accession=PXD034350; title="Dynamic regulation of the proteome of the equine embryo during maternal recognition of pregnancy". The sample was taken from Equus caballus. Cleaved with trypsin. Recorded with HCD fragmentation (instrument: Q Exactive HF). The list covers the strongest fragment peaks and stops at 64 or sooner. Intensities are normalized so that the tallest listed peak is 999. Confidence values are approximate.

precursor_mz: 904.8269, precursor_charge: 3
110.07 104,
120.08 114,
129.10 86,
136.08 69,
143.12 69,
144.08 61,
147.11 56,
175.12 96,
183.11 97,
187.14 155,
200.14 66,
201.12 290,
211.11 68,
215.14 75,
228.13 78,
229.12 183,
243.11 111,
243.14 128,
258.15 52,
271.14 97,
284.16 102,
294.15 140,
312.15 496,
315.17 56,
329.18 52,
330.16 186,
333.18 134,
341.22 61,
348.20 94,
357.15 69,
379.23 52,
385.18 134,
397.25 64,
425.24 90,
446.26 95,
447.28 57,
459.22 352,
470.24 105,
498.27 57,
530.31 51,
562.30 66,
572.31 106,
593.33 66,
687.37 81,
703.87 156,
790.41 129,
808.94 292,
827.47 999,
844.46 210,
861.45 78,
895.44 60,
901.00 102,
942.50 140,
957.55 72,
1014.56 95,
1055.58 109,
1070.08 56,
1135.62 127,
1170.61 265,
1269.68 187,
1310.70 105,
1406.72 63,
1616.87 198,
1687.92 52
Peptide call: EVTINQNLLAPLHVDIDPSIQQVR
Certainty: confident, 99%
Chemical formula: C119H198N34O38; Calculated monoisotopic mass: 2711.4606 Da; Precursor error: -0.6 ppm; Share of listed intensity explained: 67%; Bond coverage: 16 of 23; Protein's organism: Equus caballus; Stretches of unproven order: E1-V2, N5-Q6, P11-L12, P18-I20, Q21-V23
Fragment annotation: 827.47 (y7), 312.15 (b3-H2O), 808.94 (y14++), 201.12 (a2), 1170.61 (y10), 844.46 (y15++), 1616.87 (y14), 1269.68 (y11), 330.16 (b3), 229.12 (b2), 703.87 (y12++), 187.14 (internal TI-CO), 942.50 (y8), 1135.62 (y20++), 243.11 (internal NQ), 1055.58 (y9), 470.24 (internal INQN), 110.07 (H immonium), 901.00 (y16++), 175.12 (y1), 1014.56 (y18++), 348.20 (internal PLH), 425.24 (b4-H2O), 228.13 (internal IN), 215.14 (internal TI), 957.55 (y17++), 211.11 (b2-H2O), 200.14 (internal IN-CO), 562.30 (internal PLHVD), 1406.72 (y12), 341.22 (internal NLL), 895.44 (b8-NH3), 1070.08 (y19-NH3++), 329.18 (internal TIN), 1687.92 (y15), 530.31 (y4)